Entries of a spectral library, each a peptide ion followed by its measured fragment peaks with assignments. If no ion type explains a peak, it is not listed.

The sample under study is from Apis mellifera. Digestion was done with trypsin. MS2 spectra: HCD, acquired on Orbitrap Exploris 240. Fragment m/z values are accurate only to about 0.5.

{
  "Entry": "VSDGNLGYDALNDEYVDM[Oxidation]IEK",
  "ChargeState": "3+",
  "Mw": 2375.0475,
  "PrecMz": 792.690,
  "ions": [[147.2, 36, "y1"], [159.2, 41, "a2"], [169.2, 30, "b2-H2O"], [187.2, 40, "b2"], [276.2, 51, "y2"], [359.2, 30, "b4"], [389.3, 37, "y3"], [536.3, 44, "y4"], [586.3, 31, "b6"], [651.4, 100, "y5"], [652.4, 32, "y5 M+1"], [750.4, 56, "y6"], [751.3, 27, "y6 M+1"], [913.5, 51, "y7"], [914.5, 29, "y7 M+1"], [921.5, 31, "b9"]]
}
Certainty: very high, 99%

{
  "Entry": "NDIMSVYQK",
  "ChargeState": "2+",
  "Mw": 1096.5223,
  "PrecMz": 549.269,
  "ions": [[136.2, 56, "imm(Y)"], [147.2, 24, "y1"], [202.2, 49, "a2"], [213.2, 15, "b2-NH3"], [230.1, 100, "b2"], [257.3, 18, "y2-H2O"], [258.2, 31, "y2-NH3"], [275.2, 28, "y2"], [343.2, 35, "b3"], [438.3, 38, "y3"], [624.4, 22, "y5"], [755.3, 17, "y6"]]
}
Certainty: very high, 99%

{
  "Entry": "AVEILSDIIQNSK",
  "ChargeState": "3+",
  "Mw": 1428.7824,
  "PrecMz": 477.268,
  "ions": [[143.2, 100, "a2"], [147.2, 53, "y1"], [171.2, 78, "b2"], [217.2, 35, "y2-NH3"], [234.3, 42, "y2"], [300.2, 83, "b3"], [348.3, 56, "y3"], [413.3, 68, "b4"], [458.3, 35, "y4-H2O"], [589.4, 70, "y5"]]
}
Certainty: very high, 99%